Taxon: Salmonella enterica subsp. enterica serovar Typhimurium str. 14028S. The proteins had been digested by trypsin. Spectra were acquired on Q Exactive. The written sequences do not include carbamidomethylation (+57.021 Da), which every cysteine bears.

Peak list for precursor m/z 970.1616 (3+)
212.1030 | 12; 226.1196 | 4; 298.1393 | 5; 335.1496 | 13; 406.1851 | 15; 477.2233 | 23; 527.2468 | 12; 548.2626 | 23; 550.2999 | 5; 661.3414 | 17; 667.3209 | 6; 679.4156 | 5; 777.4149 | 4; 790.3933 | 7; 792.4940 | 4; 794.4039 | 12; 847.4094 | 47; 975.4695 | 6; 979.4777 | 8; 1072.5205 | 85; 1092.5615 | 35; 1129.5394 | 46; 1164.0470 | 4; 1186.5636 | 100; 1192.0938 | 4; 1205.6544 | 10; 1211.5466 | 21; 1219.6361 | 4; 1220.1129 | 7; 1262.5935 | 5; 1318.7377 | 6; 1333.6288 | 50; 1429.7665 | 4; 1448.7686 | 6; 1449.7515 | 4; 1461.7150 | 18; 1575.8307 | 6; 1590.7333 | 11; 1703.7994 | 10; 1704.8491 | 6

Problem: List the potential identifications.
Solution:
- VSEPNPGLANLLLEQFGGPQGELAAACR: 99%

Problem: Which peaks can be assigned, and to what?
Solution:
335.1496,y_2
406.1851,y_3
477.2233,y_4
548.2626,y_5
661.3414,y_6
790.3933,y_7
847.4094,y_8
975.4695,y_9
1072.5205,y_10
1129.5394,y_11
1186.5636,y_12
1333.6288,y_13
667.3209,y_13++
1590.7333,y_15
1703.7994,y_16
527.2468,b_5
794.4039,b_8
979.4777,b_10
1092.5615,b_11
1205.6544,b_12
1318.7377,b_13
1575.8307,b_15
298.1393,b_3-H2O
1429.7665,b_14-H2O
212.1030,internal PN
226.1196,internal PQ
550.2999,internal PNPGLA

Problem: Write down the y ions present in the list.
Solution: y2, y3, y4, y5, y6, y7, y8, y9, y10, y11, y12, y13, y15 and y16.

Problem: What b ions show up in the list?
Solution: b5, b8, b10, b11, b12, b13 and b15.

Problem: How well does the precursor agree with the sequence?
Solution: The calculated m/z equals 970.1589; accordingly, the error equals +2.8 ppm.